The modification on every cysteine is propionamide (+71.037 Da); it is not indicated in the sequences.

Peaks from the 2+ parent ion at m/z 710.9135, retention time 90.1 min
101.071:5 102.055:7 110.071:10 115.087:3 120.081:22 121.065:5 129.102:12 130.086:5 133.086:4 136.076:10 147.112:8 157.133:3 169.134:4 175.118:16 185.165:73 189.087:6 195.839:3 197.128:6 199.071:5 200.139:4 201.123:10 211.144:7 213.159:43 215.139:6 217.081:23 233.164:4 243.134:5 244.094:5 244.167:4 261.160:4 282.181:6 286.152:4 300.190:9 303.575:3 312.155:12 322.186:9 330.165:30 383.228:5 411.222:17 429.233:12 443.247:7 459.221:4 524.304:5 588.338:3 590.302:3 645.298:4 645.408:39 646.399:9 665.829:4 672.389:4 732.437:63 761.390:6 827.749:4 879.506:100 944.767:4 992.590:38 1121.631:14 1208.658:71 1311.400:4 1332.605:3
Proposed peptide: VLSELFSPLLFR (very strong, 99%)
Molecular formula: C69H109N15O17
Matched intensity: 81%
Cleavages seen: 8 of 11
Taxon: Bos taurus
Neutral mass: 1419.812 Da
Ion assignments:
- y1 +R, 175.118
- y2 +F, 322.186
- y5 +PLL, 645.408
- y6 +S, 732.437
- y7 +F, 879.506
- y8 +L, 992.590
- y9 +E, 1121.631
- y10 +S, 1208.658
- b2 +VL, 213.159
- b3 +S, 300.190
- b4 +E, 429.233
- b3-H2O, 282.181
- b4-H2O, 411.222
- b5-H2O, 524.304
- a2, 185.165
- internal-SE-CO, 189.087
- internal-SE-H2O, 199.071
- internal-LS, 201.123
- internal-PL, 211.144
- internal-EL-CO, 215.139
- internal-SE, 217.081
- internal-LF-CO, 233.164
- internal-EL, 243.134
- internal-LF, 261.160
- internal-LSE-H2O, 312.155
- internal-LSE, 330.165
- internal-LSEL, 443.247
- immonium E, 102.055
- immonium F, 120.081

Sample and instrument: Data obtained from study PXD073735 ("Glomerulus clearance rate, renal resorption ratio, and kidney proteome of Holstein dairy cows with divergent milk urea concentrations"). The sample originates from Bos taurus. The protease used was trypsin. The instrument used was Q Exactive HF.